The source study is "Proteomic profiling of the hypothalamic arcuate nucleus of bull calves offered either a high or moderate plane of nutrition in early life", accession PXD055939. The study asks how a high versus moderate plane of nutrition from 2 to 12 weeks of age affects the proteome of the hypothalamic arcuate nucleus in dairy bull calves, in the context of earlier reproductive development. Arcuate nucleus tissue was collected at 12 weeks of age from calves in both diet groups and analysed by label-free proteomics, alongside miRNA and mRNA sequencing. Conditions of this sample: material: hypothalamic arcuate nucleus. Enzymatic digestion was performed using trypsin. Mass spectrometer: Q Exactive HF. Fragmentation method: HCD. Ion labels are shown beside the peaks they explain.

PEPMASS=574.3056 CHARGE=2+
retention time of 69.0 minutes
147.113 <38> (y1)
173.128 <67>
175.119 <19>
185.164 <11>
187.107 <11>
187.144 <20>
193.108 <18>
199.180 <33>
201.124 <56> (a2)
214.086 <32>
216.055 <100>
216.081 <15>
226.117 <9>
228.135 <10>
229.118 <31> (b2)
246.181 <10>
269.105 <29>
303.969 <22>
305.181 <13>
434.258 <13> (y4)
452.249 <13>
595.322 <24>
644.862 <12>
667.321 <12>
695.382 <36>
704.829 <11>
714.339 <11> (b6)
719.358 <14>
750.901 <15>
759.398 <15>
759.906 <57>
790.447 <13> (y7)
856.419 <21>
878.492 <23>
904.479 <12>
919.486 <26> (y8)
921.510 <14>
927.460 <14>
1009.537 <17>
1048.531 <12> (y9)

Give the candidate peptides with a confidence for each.
VEEGWLSLSK, confident

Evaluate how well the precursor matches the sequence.
The calculated value is m/z 574.3033, and the resulting error is +4.0 ppm.

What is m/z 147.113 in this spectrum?
It is y1 at m/z 147.113: the last residue (K), charge 1+.

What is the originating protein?
Vacuolar ATPase assembly protein VMA22 (VMA22, Q3SZB5), residues 35 to 44; the same sequence is also encoded elsewhere (other genes: 1).